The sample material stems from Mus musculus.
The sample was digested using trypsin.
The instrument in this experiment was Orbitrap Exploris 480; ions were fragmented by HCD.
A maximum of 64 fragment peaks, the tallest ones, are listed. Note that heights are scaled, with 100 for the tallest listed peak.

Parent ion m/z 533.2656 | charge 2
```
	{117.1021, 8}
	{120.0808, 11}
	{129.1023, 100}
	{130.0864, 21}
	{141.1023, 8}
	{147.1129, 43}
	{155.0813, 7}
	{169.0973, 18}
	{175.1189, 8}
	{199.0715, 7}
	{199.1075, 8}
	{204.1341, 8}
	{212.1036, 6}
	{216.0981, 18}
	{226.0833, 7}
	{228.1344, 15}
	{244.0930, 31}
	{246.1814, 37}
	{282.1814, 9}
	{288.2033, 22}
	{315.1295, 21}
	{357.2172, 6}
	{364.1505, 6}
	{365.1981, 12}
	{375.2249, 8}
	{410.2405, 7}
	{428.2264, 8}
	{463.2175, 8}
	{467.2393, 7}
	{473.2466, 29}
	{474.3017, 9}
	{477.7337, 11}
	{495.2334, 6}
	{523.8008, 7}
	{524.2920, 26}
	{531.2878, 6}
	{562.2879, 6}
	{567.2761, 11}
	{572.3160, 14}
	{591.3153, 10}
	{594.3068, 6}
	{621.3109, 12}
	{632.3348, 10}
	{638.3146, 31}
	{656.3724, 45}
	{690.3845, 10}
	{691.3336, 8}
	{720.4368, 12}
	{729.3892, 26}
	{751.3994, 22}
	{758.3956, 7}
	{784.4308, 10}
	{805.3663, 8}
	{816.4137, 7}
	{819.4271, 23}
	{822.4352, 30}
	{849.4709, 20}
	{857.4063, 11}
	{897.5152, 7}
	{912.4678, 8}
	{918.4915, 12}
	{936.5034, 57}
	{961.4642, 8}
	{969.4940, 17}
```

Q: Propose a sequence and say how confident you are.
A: NEAIASFEGK
Posterior probability: 0.99
Also possible: nothing close

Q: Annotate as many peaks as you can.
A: 120.0808 -> F immonium, 129.1023 -> y1-H2O, 130.0864 -> y1-NH3, 147.1129 -> y1, 204.1341 -> y2, 216.0981 -> a2, 226.0833 -> b2-H2O, 244.0930 -> b2, 315.1295 -> b3, 364.1505 -> int SFE, 463.2175 -> y4-NH3, 467.2393 -> y9-H2O²⁺, 567.2761 -> y5, 638.3146 -> y6, 751.3994 -> y7, 822.4352 -> y8
Further peaks fit a co-eluting peptide: KSEFVVEVK [z=2] - 246.1814 -> y2, 375.2249 -> y3, 591.3153 -> b5, 690.3845 -> b6, 819.4271 -> b7, 849.4709 -> y7, 918.4915 -> b8, 936.5034 -> y8